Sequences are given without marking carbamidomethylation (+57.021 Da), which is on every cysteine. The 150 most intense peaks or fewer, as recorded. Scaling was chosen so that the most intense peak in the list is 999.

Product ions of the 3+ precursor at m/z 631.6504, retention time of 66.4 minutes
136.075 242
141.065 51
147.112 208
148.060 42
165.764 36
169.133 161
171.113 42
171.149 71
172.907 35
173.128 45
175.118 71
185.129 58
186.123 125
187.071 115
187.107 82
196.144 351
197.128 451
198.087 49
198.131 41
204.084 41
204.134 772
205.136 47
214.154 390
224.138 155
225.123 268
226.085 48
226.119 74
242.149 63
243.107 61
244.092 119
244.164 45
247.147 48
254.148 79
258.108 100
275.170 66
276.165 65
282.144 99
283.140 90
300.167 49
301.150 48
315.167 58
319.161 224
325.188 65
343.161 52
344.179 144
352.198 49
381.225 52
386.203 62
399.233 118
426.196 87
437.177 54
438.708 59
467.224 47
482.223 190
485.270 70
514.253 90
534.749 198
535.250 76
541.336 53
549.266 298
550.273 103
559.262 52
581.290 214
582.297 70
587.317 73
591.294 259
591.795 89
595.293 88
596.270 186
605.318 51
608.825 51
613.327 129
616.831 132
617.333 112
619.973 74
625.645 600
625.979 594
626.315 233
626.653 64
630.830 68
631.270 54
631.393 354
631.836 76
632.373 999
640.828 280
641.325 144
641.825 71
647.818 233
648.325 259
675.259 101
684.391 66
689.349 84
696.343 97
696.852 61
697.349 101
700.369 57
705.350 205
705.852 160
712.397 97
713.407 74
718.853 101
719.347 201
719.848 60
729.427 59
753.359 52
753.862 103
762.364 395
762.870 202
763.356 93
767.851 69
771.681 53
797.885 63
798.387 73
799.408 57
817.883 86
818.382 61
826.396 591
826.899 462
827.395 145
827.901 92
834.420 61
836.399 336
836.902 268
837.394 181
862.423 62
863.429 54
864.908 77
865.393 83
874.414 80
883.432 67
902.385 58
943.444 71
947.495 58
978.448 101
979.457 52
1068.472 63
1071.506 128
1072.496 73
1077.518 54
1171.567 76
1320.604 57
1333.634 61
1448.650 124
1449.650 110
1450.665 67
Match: QLGANEVISREDVYDGK [confident, 99%]
Modified residues: none | Elemental formula: C80H129N23O30 | Precursor error: +1.0 ppm | Matched intensity: 54% | Backbone bonds with an ion: 12 of 16 | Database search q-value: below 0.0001 | Source protein: Oxidoreductase (BATR1942_02770, A0ABM5LUQ6) | Location: 193-209 | Taxon: Bacillus atrophaeus | Neutral mass: 1891.929 Da | Order taken from the database: Q1-L2, S9-D12
Fragment matches: imm. Y = 136.075, y1 = 147.112, int(LG) = 171.113, y2-18 = 186.123, y2-17 = 187.107, y2 = 204.134, y2 isotope = 205.136, a2 = 214.154, b2-18 = 224.138, b2-17 = 225.123, b2 = 242.149, int(GAN) = 243.107, int(NE) = 244.092, b3-17 = 282.144, y3-18 = 301.150, y3 = 319.161, int(NEV) = 343.161, b4-18 = 352.198, b5-17 = 467.224, y4 = 482.223, y9^2 = 534.749, y9^2 isotope = 535.250, y5 = 581.290, y5 isotope = 582.297, y10^2 = 591.294, y10^2 isotope = 591.795, b6-17 = 596.270, precursor-18^3 = 625.645, precursor-18^3 isotope = 625.979, precursor-18^3 2nd isotope = 626.315, precursor-18^3 3rd isotope = 626.653, y11^2 = 640.828, y11^2 isotope = 641.325, y11^2 2nd isotope = 641.825, b12-18^2 = 647.818, b12-18^2 isotope = 648.325, y12-18^2 = 696.343, b13-18^2 = 697.349, y12^2 = 705.350, y12^2 isotope = 705.852, y13-18^2 = 753.359, y13-17^2 = 753.862, y13^2 = 762.364, y13^2 isotope = 762.870, y14^2 = 797.885, y14^2 isotope = 798.387, y15-17^2 = 817.883, y15-17^2 isotope = 818.382, y15^2 = 826.396, y15^2 isotope = 826.899, y15^2 2nd isotope = 827.395, y15^2 3rd isotope = 827.901, b15-18^2 = 836.399, b15-18^2 isotope = 836.902, b16-18^2 = 864.908, b16-17^2 = 865.393

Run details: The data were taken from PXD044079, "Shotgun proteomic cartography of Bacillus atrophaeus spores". The biological material was derived from Bacillus atrophaeus ATCC 9372. Sample details: strain: ATCC 9372; material: spores; extract: SDS-PAGE single band, trypsin digest. Digestion was done with trypsin. Analysis was carried out on Q Exactive HF.